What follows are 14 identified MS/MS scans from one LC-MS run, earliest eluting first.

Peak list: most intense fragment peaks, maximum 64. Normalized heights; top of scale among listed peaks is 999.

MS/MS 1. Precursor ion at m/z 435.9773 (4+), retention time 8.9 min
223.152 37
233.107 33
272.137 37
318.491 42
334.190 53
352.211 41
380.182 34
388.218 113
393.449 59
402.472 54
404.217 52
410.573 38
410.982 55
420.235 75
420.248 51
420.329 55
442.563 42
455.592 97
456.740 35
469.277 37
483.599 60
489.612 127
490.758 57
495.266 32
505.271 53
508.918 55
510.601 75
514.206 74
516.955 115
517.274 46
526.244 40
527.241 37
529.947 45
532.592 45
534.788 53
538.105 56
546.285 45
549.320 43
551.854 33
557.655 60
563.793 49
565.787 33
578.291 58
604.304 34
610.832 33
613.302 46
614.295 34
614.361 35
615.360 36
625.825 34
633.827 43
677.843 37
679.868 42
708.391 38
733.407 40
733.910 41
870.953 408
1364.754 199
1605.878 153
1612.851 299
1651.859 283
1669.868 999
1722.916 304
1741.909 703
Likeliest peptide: AGM(ox)THIVRDVEKPGSK
How sure: 0.90
Order not fixed by the main ion series: I6-E11, P13-K16
Interpreted peaks: 1669.87 is y15+, 870.95 is prec++, 1612.85 is y14+, 1651.86 is y15-H2O+, 1364.75 is y12+, 388.22 is y4+, 455.59 is y12+++, 514.21 is b5+, 613.30 is b11++, 733.91 is y13++ isotope, 733.41 is y13++, 614.36 is y11++

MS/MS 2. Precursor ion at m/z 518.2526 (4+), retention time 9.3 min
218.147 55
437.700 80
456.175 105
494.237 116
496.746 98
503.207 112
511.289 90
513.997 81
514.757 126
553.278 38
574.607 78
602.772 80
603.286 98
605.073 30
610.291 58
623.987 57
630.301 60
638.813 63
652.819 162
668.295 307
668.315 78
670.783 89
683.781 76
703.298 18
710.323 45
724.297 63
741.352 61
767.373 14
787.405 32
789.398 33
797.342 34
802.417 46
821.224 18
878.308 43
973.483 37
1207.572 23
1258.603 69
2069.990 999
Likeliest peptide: SDKYVDRQPDVVDDHPGK
How sure: 0.90
Order not fixed by the main ion series: S1-Q8, P9-D10, D14-K18
Interpreted peaks: 2069.99 is prec+, 668.30 is y6+, 496.75 is b8++, 514.00 is prec-NH3++++, 602.77 is b10++, 553.28 is y5+, 767.37 is y7+

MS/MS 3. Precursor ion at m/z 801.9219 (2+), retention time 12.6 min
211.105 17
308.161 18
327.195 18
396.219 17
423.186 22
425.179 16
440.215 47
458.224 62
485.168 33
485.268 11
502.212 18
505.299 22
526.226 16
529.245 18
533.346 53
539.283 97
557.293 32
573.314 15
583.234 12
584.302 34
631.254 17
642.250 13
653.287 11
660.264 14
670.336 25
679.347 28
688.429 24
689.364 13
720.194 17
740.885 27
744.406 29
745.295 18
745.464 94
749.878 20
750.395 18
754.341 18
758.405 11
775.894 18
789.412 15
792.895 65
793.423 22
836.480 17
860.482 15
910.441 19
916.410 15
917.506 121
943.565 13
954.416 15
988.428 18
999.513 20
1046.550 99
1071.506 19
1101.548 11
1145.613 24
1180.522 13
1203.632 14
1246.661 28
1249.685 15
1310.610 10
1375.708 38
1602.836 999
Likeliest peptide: NIETVEGDGGVGSIKK
How sure: 0.99
Order not fixed by the main ion series: N1-I2, G10-V11, G12-K16
Interpreted peaks: 1602.84 is prec+, 917.51 is y10+, 1046.55 is y11+, 539.28 is b5-H2O+, 745.46 is y8+, 458.22 is b4+, 440.22 is b4-H2O+, 1375.71 is y14+, 557.29 is b5+, 679.35 is y14-H2O++, 1246.66 is y13+, 1145.61 is y12+, 688.43 is y7+, 1071.51 is b11+, 211.11 is b2-NH3+, 573.31 is y12++, 860.48 is y9+, 954.42 is b10-H2O+, 1310.61 is b14-H2O+

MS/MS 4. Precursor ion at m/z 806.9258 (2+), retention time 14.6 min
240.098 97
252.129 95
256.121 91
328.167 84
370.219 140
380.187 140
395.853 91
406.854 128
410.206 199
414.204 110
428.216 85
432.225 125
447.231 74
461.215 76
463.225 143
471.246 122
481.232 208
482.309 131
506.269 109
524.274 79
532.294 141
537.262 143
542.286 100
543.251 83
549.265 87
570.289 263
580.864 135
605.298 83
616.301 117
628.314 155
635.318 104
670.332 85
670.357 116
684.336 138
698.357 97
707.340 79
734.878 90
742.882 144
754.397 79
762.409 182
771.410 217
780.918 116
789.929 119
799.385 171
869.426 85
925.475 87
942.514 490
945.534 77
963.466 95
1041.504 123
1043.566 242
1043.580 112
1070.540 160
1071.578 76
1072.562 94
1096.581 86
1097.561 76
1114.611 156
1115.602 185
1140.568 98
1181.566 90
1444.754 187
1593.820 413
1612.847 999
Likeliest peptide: APSAATATGFQQVHVK
How sure: 0.85
Could also be: APSATAATGFQQVHVK (0.05)
The order of two neighbouring residues is in doubt.
Order not fixed by the main ion series: S3-T6, G9-Q12, V13-H14, V15-K16
Interpreted peaks for the first candidate: 1612.85 is prec+, 942.51 is y8+, 570.29 is b7+, 1043.57 is y9+, 771.41 is y15++, 1444.75 is y14+, 762.41 is y15-H2O++, 1114.61 is y10+, 684.34 is b14++, 482.31 is y4+, 670.36 is y13-H2O++, 1096.58 is y10-H2O+, 428.22 is PSAAT internal, 461.22 is GFQQ internal, 1097.56 is y10-NH3+

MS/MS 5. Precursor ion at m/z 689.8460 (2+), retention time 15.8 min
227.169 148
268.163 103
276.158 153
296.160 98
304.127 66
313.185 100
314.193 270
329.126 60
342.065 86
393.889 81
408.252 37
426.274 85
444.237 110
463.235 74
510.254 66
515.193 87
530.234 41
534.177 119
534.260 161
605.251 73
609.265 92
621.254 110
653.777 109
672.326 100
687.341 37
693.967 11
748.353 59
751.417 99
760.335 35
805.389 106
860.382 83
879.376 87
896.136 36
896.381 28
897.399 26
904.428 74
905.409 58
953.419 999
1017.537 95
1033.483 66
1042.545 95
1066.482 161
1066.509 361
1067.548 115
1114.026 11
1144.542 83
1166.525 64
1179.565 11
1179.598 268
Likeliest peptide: AQLIGQYEAEEK
How sure: 0.90
Order not fixed by the main ion series: A1-Q2, G5-E10, E11-K12
Interpreted peaks: 953.42 is y8+, 1066.51 is y9+, 1179.60 is y10+, 276.16 is y2+, 313.19 is b3+, 296.16 is b3-NH3+, 879.38 is y7-NH3+, 426.27 is b4+

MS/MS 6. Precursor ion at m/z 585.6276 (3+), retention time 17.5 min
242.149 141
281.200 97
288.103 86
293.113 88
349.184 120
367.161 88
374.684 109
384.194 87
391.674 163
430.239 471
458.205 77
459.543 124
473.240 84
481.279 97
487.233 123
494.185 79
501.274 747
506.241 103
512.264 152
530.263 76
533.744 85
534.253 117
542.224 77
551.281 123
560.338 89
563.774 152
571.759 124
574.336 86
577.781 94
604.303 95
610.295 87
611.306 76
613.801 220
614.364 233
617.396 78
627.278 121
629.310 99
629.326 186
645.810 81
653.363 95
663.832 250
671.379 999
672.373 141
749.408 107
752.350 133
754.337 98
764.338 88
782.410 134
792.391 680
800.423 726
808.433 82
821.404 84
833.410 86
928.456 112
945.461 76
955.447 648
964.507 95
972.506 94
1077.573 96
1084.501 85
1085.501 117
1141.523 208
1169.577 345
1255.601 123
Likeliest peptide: GKLDSQYYEGIATGPR
How sure: 0.90
Order not fixed by the main ion series: G1-S5, I11-A12, T13-R16
Interpreted peaks: 671.38 is y7+, 501.27 is b5+, 800.42 is y8+, 792.39 is b7+, 955.45 is b8+, 430.24 is y4+, 614.36 is y6+, 1141.52 is b10+, 629.33 is b6+, 563.77 is y10++, 242.15 is GIA internal, 782.41 is y8-H2O+, 281.20 is b3-H2O+, 653.36 is y7-H2O+, 293.11 is YE internal, 533.74 is b9-H2O++, 1084.50 is b9+, 473.24 is y9-H2O++, 494.19 is DSQY internal, 542.22 is SQYY internal, 611.31 is b6-H2O+, 945.46 is y9-H2O+

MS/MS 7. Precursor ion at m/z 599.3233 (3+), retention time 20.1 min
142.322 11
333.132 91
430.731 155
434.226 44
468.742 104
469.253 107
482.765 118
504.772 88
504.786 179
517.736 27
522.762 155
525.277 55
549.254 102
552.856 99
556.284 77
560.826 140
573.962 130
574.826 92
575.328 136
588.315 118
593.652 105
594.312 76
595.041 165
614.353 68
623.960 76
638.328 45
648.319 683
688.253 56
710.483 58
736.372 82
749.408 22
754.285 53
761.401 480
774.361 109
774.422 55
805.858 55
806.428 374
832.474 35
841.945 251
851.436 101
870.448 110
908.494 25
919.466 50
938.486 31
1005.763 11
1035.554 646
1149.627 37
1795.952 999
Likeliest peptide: LASGSHIVGNVIVDESAK
How sure: 0.90
Order not fixed by the main ion series: S3-N10, E15-K18
Interpreted peaks: 1795.95 is prec+, 648.32 is y6+, 1035.55 is b11+, 761.40 is y7+, 806.43 is y16++, 841.95 is y17++, 593.65 is prec-NH3+++, 468.74 is b10++, 549.25 is y5+, 574.83 is b12++, 919.47 is b10-NH3+, 434.23 is y4+

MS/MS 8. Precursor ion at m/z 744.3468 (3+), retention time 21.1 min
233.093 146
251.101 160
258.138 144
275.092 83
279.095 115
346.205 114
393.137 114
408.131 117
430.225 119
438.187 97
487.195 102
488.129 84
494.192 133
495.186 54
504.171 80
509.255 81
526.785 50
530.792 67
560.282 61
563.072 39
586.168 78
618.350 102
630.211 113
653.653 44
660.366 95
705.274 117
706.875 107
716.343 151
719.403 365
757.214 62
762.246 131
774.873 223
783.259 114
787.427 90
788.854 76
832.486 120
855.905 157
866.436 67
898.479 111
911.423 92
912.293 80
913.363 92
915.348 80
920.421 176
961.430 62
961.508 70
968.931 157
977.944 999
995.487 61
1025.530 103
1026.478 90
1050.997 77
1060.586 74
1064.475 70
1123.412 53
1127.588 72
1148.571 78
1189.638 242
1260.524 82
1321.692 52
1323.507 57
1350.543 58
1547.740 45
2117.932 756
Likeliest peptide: IYDEYNDEEVELTKDEVK
How sure: 0.99
Order not fixed by the main ion series: N6-D7, K14-K18
Interpreted peaks: 977.94 is y16++, 2117.93 is y17+, 719.40 is y6+, 1189.64 is y10+, 920.42 is y15++, 251.10 is YD-CO internal, 855.91 is y14++, 968.93 is y16-H2O++, 832.49 is y7+, 279.10 is YD internal, 393.14 is YND internal, 618.35 is y5+, 911.42 is y15-H2O++, 913.36 is b7+, 1060.59 is y9+, 961.51 is y8+, 530.79 is y9++, 1547.74 is y13+

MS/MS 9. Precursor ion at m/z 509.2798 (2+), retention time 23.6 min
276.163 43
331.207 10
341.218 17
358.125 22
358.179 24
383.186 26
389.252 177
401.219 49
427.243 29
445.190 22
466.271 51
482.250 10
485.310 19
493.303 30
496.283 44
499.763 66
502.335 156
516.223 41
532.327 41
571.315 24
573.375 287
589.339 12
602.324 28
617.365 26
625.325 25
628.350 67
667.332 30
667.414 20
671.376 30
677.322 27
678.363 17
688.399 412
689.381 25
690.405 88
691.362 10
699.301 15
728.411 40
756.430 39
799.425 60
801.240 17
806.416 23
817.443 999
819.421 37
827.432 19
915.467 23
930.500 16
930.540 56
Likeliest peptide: SLEDALITR
How sure: 0.99
Order not fixed by the main ion series: T8-R9
Interpreted peaks: 817.44 is y7+, 688.40 is y6+, 573.38 is y5+, 389.25 is y3+, 502.34 is y4+, 799.43 is y7-H2O+, 930.54 is y8+, 276.16 is y2+, 516.22 is b5+, 671.38 is y6-NH3+, 445.19 is b4+, 485.31 is y4-NH3+

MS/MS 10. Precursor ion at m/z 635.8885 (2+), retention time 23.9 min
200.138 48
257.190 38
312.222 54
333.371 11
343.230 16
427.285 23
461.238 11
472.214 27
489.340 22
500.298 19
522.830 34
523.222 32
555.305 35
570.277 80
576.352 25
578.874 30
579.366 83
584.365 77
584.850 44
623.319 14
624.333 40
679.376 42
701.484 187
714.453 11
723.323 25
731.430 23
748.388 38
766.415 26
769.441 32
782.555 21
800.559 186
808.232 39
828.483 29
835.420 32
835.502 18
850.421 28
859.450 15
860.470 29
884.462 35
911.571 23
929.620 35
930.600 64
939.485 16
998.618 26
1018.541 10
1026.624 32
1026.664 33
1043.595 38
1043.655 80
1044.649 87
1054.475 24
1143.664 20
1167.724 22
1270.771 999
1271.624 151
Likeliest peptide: NINEVVLTLKK
How sure: 0.99
Order not fixed by the main ion series: V6-L7, T8-K11
Interpreted peaks: 1270.77 is prec+, 701.48 is y6+, 800.56 is y7+, 1044.65 is y9+ isotope, 1043.66 is y9+, 570.28 is b5+, 200.14 is a2+, 929.62 is y8+, 1026.62 is y9-NH3+, 578.87 is y10++, 489.34 is y4+, 782.56 is y7-H2O+

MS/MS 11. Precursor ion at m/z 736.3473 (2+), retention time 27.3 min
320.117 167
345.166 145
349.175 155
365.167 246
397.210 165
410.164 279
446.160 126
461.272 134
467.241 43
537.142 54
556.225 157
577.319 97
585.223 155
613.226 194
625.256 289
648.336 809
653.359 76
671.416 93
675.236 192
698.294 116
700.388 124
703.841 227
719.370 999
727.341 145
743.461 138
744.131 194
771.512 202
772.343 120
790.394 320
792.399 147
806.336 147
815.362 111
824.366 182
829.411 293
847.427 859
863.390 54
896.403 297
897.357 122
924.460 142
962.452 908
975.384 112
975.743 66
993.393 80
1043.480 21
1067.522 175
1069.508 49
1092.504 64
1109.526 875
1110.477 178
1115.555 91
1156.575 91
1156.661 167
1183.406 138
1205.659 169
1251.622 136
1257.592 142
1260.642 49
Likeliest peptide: NTFFDGAAGELSSR
How sure: 0.90
Order not fixed by the main ion series: N1-F3, G9-R14
Interpreted peaks: 719.37 is y7+, 962.45 is y10+, 1109.53 is y11+, 847.43 is y9+, 648.34 is y6+, 790.39 is y8+, 829.41 is y9-H2O+, 625.26 is b5+, 824.37 is b8+, 806.34 is b8-H2O+, 727.34 is prec-H2O++, 993.39 is b10-NH3+, 1092.50 is y11-NH3+

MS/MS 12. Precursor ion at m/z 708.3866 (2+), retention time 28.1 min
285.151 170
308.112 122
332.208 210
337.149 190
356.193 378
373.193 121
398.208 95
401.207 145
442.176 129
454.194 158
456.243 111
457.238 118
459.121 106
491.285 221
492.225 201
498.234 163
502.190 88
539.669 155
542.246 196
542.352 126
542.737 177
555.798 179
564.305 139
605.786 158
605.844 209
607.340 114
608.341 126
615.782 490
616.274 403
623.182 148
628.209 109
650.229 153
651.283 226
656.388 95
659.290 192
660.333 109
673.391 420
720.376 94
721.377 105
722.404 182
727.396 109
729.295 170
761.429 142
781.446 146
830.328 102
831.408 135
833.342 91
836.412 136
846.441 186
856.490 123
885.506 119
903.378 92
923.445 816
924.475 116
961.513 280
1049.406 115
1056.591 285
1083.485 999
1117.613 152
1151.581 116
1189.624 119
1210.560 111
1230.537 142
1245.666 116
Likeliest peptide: AVQGVSFADPVAVR
How sure: 0.90
Order not fixed by the main ion series: A1-V2, S6-R14
Interpreted peaks: 356.19 is b4+, 961.51 is y9+, 1117.61 is y11+, 1245.67 is y12+

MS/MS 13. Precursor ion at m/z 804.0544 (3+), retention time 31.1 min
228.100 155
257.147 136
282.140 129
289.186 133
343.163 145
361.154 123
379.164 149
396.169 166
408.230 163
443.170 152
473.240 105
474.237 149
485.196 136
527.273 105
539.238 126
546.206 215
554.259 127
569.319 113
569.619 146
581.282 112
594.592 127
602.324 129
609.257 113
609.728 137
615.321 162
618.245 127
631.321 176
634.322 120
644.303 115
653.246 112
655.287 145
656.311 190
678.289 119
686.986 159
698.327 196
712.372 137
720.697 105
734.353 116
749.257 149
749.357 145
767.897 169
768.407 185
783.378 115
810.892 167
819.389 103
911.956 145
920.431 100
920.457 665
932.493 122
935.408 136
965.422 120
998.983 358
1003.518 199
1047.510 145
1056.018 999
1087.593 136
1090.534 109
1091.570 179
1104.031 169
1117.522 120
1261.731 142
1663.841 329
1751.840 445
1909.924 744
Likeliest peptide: DAINSASSMTQTLSGELADSQRK
How sure: 0.90
Order not fixed by the main ion series: D1-I3, A6-S7, S8-T12, G15-K23
Interpreted peaks: 1056.02 is y20++, 1909.92 is y18+, 1751.84 is y16+, 998.98 is y19++, 1003.52 is y9+, 1104.03 is y21-NH3++, 615.32 is y5-H2O+, 1047.51 is y20-NH3++, 282.14 is b3-H2O+, 602.32 is y11++, 554.26 is b6-H2O+, 361.15 is MTQ internal, 1090.53 is y10+

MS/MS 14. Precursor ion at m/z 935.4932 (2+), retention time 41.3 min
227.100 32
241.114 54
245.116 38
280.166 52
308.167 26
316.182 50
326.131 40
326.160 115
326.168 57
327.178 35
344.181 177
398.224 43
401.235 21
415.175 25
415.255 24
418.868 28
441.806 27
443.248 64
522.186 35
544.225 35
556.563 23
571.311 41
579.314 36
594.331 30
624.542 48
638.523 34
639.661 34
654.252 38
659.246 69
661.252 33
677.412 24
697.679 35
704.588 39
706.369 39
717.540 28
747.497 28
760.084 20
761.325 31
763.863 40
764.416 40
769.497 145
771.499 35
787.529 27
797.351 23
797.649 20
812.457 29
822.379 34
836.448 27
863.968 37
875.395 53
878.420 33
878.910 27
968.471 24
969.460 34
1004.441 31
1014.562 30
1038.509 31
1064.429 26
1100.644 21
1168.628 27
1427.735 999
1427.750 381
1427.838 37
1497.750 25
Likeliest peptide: (ac)-TTVVPTSEEDPVLSVVR
How sure: 0.90
Order not fixed by the main ion series: P5-D10, P11-S14, V15-R17
Interpreted peaks: 1427.74 is y13+, 344.18 is b3+, 769.50 is y7+, 443.25 is b4+, 326.17 is b3-H2O+, 316.18 is a3+, 245.12 is b2+, 863.97 is y16++, 544.23 is PTSEE internal, 227.10 is b2-H2O+, 1497.75 is b14+, 415.26 is a4+, 968.47 is b9-H2O+

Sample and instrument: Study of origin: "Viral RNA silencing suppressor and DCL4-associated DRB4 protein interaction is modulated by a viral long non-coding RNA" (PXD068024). Source organism: Nicotiana benthamiana. Proteins were cut into peptides with trypsin.